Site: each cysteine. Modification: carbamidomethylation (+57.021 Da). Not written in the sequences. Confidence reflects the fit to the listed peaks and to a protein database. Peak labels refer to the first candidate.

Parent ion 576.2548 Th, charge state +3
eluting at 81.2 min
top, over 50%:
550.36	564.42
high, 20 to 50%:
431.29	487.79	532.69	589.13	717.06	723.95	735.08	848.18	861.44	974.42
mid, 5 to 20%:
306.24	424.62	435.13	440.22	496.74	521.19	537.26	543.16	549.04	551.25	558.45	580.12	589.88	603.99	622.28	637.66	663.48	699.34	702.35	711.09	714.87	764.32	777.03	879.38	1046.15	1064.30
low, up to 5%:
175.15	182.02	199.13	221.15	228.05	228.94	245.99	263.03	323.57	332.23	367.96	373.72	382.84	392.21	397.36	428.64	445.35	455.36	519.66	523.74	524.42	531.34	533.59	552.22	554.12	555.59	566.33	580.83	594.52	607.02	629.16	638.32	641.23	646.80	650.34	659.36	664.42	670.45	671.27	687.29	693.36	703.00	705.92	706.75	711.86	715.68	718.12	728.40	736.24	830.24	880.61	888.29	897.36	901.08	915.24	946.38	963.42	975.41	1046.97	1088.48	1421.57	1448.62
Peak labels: b2 at 263.03, y2 at 306.24, y5^2+ at 332.23, b3 at 392.21, b7^2+ at 424.62, y7-18^2+ at 431.29, y3 at 435.13, y7^2+ at 440.22, y8-18^2+ at 487.79, y8^2+ at 496.74, b4 at 521.19, b9-18^2+ at 523.74, b9^2+ at 532.69, y4 at 550.36, y4 isotope at 551.25, b10-18^2+ at 580.12, b10^2+ at 589.13, b5 at 622.28, b11-18^2+ at 637.66, b11^2+ at 646.80, y11-18^2+ at 659.36, y5 at 663.48, y5 isotope at 664.42, b12-18^2+ at 702.35, y12-18^2+ at 723.95, b6 at 735.08, b6 isotope at 736.24, y6 at 764.32, b13^2+ at 777.03, b7-18 at 830.24, b7 at 848.18, y7 at 879.38, b8 at 963.42, y8-18 at 974.42, b9 at 1064.30, y9-17 at 1088.48, b12 at 1421.57
Rank 1: DM[Oxidation]EETILDTLDEMR
Certainty: 99%
Precursor mass error: -0.7 ppm; Backbone bonds with an ion: 12 of 13; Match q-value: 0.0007; Protein's organism: Nephila pilipes; Measured neutral mass: 1725.743 Da

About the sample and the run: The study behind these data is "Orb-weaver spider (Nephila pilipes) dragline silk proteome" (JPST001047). Organism of origin: Nephila pilipes. Proteomic characterisation of dragline silk from the orb-weaver spider Nephila pilipes. Three silk samples were each analysed in three repeated injections; there are no experimental groups. Sample details: material: dragline silk. The proteins had been digested by trypsin. Spectra from LTQ Orbitrap. Fragments were measured at unit resolution, so match them within 0.5 m/z.